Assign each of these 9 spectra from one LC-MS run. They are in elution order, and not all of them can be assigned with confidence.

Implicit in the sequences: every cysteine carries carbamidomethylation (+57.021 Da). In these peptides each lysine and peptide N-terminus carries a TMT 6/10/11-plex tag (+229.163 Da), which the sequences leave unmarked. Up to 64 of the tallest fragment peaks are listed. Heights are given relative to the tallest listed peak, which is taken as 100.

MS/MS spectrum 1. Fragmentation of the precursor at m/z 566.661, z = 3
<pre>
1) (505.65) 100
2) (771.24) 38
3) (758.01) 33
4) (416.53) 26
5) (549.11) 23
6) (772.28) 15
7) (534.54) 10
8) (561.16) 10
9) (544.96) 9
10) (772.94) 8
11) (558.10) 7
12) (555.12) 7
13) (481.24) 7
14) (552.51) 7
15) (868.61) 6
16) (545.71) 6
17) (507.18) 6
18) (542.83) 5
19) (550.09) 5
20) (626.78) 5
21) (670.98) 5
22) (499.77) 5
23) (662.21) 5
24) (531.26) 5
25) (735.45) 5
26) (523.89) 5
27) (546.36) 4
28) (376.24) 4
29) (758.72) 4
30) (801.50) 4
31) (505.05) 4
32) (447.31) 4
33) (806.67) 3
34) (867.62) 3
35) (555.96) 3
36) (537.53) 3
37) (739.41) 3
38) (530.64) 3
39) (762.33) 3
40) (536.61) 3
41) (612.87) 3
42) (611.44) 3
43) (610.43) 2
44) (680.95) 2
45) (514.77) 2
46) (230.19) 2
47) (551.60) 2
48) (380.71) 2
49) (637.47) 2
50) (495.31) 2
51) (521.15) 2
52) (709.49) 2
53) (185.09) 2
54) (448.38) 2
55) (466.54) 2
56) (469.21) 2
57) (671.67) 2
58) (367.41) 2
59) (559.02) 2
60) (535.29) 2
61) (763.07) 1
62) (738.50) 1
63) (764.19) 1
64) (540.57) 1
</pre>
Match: EKDEQYAK
Match confidence: possible
Matched peaks:
<pre>
1) (505.65) 100 n/a
2) (771.24) 38 n/a
3) (758.01) 33 n/a
4) (416.53) 26 b3^2
5) (549.11) 23 n/a
6) (772.28) 15 n/a
7) (534.54) 10 n/a
8) (561.16) 10 n/a
9) (544.96) 9 b5^2
10) (772.94) 8 n/a
11) (558.10) 7 n/a
12) (555.12) 7 n/a
13) (481.24) 7 n/a
14) (552.51) 7 n/a
15) (868.61) 6 n/a
16) (545.71) 6 n/a
17) (507.18) 6 n/a
18) (542.83) 5 n/a
19) (550.09) 5 n/a
20) (626.78) 5 n/a
21) (670.98) 5 n/a
22) (499.77) 5 n/a
23) (662.21) 5 n/a
24) (531.26) 5 n/a
25) (735.45) 5 n/a
26) (523.89) 5 n/a
27) (546.36) 4 n/a
28) (376.24) 4 y1
29) (758.72) 4 n/a
30) (801.50) 4 n/a
31) (505.05) 4 n/a
32) (447.31) 4 y2
33) (806.67) 3 n/a
34) (867.62) 3 y5
35) (555.96) 3 n/a
36) (537.53) 3 n/a
37) (739.41) 3 n/a
38) (530.64) 3 n/a
39) (762.33) 3 n/a
40) (536.61) 3 n/a
41) (612.87) 3 n/a
42) (611.44) 3 n/a
43) (610.43) 2 y3
44) (680.95) 2 n/a
45) (514.77) 2 n/a
46) (230.19) 2 n/a
47) (551.60) 2 n/a
48) (380.71) 2 n/a
49) (637.47) 2 n/a
50) (495.31) 2 n/a
51) (521.15) 2 n/a
52) (709.49) 2 n/a
53) (185.09) 2 n/a
54) (448.38) 2 n/a
55) (466.54) 2 n/a
56) (469.21) 2 n/a
57) (671.67) 2 n/a
58) (367.41) 2 n/a
59) (559.02) 2 n/a
60) (535.29) 2 n/a
61) (763.07) 1 n/a
62) (738.50) 1 n/a
63) (764.19) 1 n/a
64) (540.57) 1 n/a
</pre>

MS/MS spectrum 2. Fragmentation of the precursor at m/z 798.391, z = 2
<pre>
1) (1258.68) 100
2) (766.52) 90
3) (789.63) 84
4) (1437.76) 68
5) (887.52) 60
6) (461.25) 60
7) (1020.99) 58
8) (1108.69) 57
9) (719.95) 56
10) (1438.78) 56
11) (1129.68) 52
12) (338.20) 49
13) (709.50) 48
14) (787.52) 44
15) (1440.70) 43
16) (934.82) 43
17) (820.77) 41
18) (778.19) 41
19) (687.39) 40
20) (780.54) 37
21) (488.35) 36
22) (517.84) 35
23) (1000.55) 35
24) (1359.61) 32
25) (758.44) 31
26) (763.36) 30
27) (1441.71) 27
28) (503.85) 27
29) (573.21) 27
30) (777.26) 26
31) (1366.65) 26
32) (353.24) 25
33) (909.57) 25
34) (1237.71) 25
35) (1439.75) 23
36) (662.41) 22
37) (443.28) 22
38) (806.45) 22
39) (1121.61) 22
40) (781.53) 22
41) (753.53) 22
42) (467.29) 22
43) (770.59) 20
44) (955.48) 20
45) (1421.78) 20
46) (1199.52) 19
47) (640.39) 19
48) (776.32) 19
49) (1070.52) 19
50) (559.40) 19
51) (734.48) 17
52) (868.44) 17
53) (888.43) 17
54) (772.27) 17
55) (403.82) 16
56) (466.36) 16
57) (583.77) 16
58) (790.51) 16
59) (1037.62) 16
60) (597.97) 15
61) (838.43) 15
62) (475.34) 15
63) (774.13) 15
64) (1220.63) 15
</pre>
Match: unknown

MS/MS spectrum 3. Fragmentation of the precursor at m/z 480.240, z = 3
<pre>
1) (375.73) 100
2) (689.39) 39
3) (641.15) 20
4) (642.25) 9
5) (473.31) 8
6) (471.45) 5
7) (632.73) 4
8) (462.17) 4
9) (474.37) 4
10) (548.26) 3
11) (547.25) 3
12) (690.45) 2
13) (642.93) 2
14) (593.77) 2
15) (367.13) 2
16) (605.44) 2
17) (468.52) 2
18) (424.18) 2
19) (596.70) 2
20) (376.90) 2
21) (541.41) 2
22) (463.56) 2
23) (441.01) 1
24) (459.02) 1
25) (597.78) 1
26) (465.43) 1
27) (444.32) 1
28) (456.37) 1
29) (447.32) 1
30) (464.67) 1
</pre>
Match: no confident match

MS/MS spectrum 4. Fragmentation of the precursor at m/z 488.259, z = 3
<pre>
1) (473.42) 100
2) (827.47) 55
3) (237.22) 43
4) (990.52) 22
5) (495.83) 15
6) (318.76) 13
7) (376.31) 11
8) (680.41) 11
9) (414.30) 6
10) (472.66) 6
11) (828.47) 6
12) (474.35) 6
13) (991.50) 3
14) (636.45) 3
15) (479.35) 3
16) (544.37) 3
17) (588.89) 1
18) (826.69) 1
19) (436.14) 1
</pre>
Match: M[Oxidation]GEPSQDPK
Match confidence: possible
Matched peaks:
<pre>
1) (473.42) 100 y2
2) (827.47) 55 n/a
3) (237.22) 43 y2^2
4) (990.52) 22 b7
5) (495.83) 15 b7^2
6) (318.76) 13 n/a
7) (376.31) 11 y1
8) (680.41) 11 n/a
9) (414.30) 6 n/a
10) (472.66) 6 n/a
11) (828.47) 6 n/a
12) (474.35) 6 y2 M+1
13) (991.50) 3 b7 M+1
14) (636.45) 3 n/a
15) (479.35) 3 n/a
16) (544.37) 3 n/a
17) (588.89) 1 n/a
18) (826.69) 1 n/a
19) (436.14) 1 n/a
</pre>

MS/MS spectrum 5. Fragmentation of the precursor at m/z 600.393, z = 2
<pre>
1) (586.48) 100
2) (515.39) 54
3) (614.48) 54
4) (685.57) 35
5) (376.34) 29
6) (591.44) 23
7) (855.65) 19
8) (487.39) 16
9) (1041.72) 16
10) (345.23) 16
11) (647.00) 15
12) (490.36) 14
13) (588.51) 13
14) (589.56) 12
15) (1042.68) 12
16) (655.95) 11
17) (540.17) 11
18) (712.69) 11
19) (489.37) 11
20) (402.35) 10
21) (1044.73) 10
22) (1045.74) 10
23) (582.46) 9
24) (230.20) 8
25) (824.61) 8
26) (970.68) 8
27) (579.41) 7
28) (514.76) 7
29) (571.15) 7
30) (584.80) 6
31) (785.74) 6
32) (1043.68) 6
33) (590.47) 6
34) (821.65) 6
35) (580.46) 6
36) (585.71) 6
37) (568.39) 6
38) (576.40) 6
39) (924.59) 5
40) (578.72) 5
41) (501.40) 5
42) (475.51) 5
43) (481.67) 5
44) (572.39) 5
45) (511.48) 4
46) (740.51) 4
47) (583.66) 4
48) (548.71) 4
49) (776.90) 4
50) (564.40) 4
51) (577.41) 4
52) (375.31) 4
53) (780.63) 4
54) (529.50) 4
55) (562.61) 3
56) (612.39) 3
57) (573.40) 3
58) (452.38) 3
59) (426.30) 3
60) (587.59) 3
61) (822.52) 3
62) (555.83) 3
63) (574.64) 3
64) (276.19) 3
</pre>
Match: DGLLPVK
Match confidence: likely
Matched peaks:
<pre>
1) (586.48) 100 n/a
2) (515.39) 54 b3
3) (614.48) 54 n/a
4) (685.57) 35 y4
5) (376.34) 29 y1
6) (591.44) 23 precursor-18^2
7) (855.65) 19 y6
8) (487.39) 16 a3
9) (1041.72) 16 n/a
10) (345.23) 16 b1
11) (647.00) 15 n/a
12) (490.36) 14 n/a
13) (588.51) 13 n/a
14) (589.56) 12 n/a
15) (1042.68) 12 n/a
16) (655.95) 11 n/a
17) (540.17) 11 n/a
18) (712.69) 11 n/a
19) (489.37) 11 n/a
20) (402.35) 10 b2
21) (1044.73) 10 n/a
22) (1045.74) 10 n/a
23) (582.46) 9 n/a
24) (230.20) 8 n/a
25) (824.61) 8 b6
26) (970.68) 8 n/a
27) (579.41) 7 n/a
28) (514.76) 7 n/a
29) (571.15) 7 n/a
30) (584.80) 6 n/a
31) (785.74) 6 n/a
32) (1043.68) 6 n/a
33) (590.47) 6 n/a
34) (821.65) 6 n/a
35) (580.46) 6 n/a
36) (585.71) 6 n/a
37) (568.39) 6 n/a
38) (576.40) 6 n/a
39) (924.59) 5 n/a
40) (578.72) 5 n/a
41) (501.40) 5 n/a
42) (475.51) 5 y2
43) (481.67) 5 n/a
44) (572.39) 5 n/a
45) (511.48) 4 n/a
46) (740.51) 4 n/a
47) (583.66) 4 n/a
48) (548.71) 4 n/a
49) (776.90) 4 n/a
50) (564.40) 4 n/a
51) (577.41) 4 n/a
52) (375.31) 4 n/a
53) (780.63) 4 y5-18
54) (529.50) 4 n/a
55) (562.61) 3 n/a
56) (612.39) 3 n/a
57) (573.40) 3 n/a
58) (452.38) 3 n/a
59) (426.30) 3 n/a
60) (587.59) 3 n/a
61) (822.52) 3 n/a
62) (555.83) 3 n/a
63) (574.64) 3 n/a
64) (276.19) 3 n/a
</pre>

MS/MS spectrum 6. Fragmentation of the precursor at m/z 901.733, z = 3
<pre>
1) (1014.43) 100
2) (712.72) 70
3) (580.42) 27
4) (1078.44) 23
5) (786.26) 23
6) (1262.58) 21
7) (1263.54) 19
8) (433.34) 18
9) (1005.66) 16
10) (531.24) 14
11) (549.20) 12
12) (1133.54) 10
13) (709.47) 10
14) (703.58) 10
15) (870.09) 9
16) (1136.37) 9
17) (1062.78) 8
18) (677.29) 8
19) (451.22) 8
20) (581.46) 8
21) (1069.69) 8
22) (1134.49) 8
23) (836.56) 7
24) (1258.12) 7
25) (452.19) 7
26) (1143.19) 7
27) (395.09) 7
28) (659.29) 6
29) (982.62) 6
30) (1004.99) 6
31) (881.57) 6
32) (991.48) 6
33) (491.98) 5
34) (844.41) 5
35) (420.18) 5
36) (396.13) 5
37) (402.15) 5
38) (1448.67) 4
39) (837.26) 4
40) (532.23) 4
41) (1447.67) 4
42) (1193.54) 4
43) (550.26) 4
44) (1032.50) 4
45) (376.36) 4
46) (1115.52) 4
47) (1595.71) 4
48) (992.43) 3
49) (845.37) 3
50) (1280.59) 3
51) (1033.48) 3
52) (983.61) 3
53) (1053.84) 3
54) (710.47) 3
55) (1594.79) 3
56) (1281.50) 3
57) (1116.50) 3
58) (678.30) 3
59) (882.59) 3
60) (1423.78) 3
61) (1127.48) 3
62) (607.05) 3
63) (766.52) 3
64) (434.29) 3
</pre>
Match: unassigned

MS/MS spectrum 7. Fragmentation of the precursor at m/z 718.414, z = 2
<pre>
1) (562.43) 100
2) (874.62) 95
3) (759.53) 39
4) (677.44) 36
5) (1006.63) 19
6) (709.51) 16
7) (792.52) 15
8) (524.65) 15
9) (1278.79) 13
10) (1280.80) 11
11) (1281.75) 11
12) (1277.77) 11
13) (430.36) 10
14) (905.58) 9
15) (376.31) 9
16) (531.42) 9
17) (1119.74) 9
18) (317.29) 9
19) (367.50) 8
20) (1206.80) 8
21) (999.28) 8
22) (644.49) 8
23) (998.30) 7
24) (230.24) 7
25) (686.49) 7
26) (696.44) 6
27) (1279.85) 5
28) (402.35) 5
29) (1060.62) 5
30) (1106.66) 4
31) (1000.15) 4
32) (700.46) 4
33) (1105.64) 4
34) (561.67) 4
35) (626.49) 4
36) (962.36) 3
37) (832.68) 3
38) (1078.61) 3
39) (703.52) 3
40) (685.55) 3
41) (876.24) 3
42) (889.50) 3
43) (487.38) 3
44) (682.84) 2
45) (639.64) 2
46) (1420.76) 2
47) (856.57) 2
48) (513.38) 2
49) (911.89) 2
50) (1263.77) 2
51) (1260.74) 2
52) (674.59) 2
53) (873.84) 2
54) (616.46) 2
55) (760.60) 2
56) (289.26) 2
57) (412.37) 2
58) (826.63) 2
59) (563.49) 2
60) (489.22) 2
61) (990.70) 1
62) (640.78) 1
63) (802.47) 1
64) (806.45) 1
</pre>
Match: TISLDDWK
Match confidence: possible
Not ruled out: TILSDDWK (unlikely)
These differ by one swap of neighbours.
Matched peaks, assuming the first:
<pre>
1) (562.43) 100 y2
2) (874.62) 95 b6
3) (759.53) 39 b5
4) (677.44) 36 y3
5) (1006.63) 19 n/a
6) (709.51) 16 precursor-18^2
7) (792.52) 15 y4
8) (524.65) 15 n/a
9) (1278.79) 13 n/a
10) (1280.80) 11 n/a
11) (1281.75) 11 n/a
12) (1277.77) 11 n/a
13) (430.36) 10 n/a
14) (905.58) 9 y5
15) (376.31) 9 y1
16) (531.42) 9 b3
17) (1119.74) 9 n/a
18) (317.29) 9 n/a
19) (367.50) 8 n/a
20) (1206.80) 8 n/a
21) (999.28) 8 n/a
22) (644.49) 8 b4
23) (998.30) 7 n/a
24) (230.24) 7 n/a
25) (686.49) 7 n/a
26) (696.44) 6 n/a
27) (1279.85) 5 n/a
28) (402.35) 5 n/a
29) (1060.62) 5 b7
30) (1106.66) 4 n/a
31) (1000.15) 4 n/a
32) (700.46) 4 n/a
33) (1105.64) 4 y7
34) (561.67) 4 n/a
35) (626.49) 4 b4-18
36) (962.36) 3 n/a
37) (832.68) 3 n/a
38) (1078.61) 3 n/a
39) (703.52) 3 n/a
40) (685.55) 3 n/a
41) (876.24) 3 n/a
42) (889.50) 3 n/a
43) (487.38) 3 n/a
44) (682.84) 2 n/a
45) (639.64) 2 n/a
46) (1420.76) 2 n/a
47) (856.57) 2 b6-18
48) (513.38) 2 b3-18
49) (911.89) 2 n/a
50) (1263.77) 2 n/a
51) (1260.74) 2 n/a
52) (674.59) 2 n/a
53) (873.84) 2 n/a
54) (616.46) 2 n/a
55) (760.60) 2 b5 M+1
56) (289.26) 2 n/a
57) (412.37) 2 n/a
58) (826.63) 2 n/a
59) (563.49) 2 y2 M+1
60) (489.22) 2 n/a
61) (990.70) 1 n/a
62) (640.78) 1 n/a
63) (802.47) 1 n/a
64) (806.45) 1 n/a
</pre>

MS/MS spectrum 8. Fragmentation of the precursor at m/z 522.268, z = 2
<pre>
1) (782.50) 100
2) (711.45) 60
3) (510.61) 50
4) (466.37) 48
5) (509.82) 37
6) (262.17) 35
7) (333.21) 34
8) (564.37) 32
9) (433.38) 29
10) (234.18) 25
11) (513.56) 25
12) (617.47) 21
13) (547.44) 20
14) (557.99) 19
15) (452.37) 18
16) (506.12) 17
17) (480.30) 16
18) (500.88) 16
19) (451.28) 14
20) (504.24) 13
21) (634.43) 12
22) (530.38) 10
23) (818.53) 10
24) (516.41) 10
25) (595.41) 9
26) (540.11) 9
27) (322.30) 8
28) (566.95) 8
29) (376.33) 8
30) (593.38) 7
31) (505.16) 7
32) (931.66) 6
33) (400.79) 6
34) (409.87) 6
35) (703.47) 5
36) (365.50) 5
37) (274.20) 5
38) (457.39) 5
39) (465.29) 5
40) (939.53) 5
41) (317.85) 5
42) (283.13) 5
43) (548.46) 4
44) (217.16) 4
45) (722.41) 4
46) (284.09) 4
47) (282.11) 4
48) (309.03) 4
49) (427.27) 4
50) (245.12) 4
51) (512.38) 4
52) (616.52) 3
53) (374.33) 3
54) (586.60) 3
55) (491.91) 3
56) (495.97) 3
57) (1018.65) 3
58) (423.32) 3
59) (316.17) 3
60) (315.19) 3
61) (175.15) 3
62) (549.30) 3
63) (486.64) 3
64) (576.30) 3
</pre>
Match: no peptide assigned

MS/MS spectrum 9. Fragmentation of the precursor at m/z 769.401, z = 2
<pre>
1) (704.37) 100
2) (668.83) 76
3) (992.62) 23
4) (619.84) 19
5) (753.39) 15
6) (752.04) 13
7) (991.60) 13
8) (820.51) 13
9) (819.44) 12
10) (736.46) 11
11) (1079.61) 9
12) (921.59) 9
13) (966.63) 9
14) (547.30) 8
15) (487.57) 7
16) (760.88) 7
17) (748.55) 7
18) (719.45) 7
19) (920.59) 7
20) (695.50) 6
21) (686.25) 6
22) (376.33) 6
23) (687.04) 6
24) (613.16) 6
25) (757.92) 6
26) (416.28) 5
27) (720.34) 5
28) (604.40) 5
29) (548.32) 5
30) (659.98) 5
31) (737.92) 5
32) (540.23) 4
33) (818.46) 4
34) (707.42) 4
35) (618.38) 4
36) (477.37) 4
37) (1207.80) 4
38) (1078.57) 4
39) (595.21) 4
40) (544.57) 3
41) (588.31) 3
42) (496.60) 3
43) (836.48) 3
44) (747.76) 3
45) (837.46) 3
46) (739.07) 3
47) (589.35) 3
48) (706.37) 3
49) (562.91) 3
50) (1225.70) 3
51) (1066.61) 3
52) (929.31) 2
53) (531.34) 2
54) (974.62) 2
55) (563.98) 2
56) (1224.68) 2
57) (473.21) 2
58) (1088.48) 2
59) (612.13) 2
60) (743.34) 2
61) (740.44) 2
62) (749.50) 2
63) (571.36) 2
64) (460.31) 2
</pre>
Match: AEEFLTASQEAL
Match confidence: likely
Matched peaks:
<pre>
1) (704.37) 100 n/a
2) (668.83) 76 n/a
3) (992.62) 23 n/a
4) (619.84) 19 n/a
5) (753.39) 15 n/a
6) (752.04) 13 n/a
7) (991.60) 13 b7
8) (820.51) 13 n/a
9) (819.44) 12 b5
10) (736.46) 11 n/a
11) (1079.61) 9 n/a
12) (921.59) 9 n/a
13) (966.63) 9 n/a
14) (547.30) 8 y5
15) (487.57) 7 n/a
16) (760.88) 7 n/a
17) (748.55) 7 n/a
18) (719.45) 7 y7
19) (920.59) 7 b6
20) (695.50) 6 n/a
21) (686.25) 6 n/a
22) (376.33) 6 n/a
23) (687.04) 6 n/a
24) (613.16) 6 n/a
25) (757.92) 6 n/a
26) (416.28) 5 n/a
27) (720.34) 5 n/a
28) (604.40) 5 n/a
29) (548.32) 5 n/a
30) (659.98) 5 n/a
31) (737.92) 5 n/a
32) (540.23) 4 n/a
33) (818.46) 4 n/a
34) (707.42) 4 n/a
35) (618.38) 4 y6
36) (477.37) 4 n/a
37) (1207.80) 4 n/a
38) (1078.57) 4 b8
39) (595.21) 4 n/a
40) (544.57) 3 n/a
41) (588.31) 3 n/a
42) (496.60) 3 n/a
43) (836.48) 3 n/a
44) (747.76) 3 n/a
45) (837.46) 3 n/a
46) (739.07) 3 n/a
47) (589.35) 3 n/a
48) (706.37) 3 b4
49) (562.91) 3 n/a
50) (1225.70) 3 n/a
51) (1066.61) 3 n/a
52) (929.31) 2 n/a
53) (531.34) 2 a3
54) (974.62) 2 n/a
55) (563.98) 2 n/a
56) (1224.68) 2 n/a
57) (473.21) 2 n/a
58) (1088.48) 2 n/a
59) (612.13) 2 n/a
60) (743.34) 2 n/a
61) (740.44) 2 n/a
62) (749.50) 2 n/a
63) (571.36) 2 n/a
64) (460.31) 2 y4
</pre>

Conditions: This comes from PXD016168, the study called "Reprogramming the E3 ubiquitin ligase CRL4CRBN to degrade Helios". Organism(s): Homo sapiens. Experimental condition: run type: fraction series; strain: Jurkat; material: cells; health: T-cell acute lymphoblastic leukemia cell line; time: 4 hours; tmt channels: vehicle (DMSO) x3, ALV1 1 µM, ALV2 1 µM; fraction: 13. Proteolysis: trypsin. Recorded with CID fragmentation (instrument: Orbitrap Fusion Lumos). Fragment masses are of low resolution, good to about 0.5 m/z.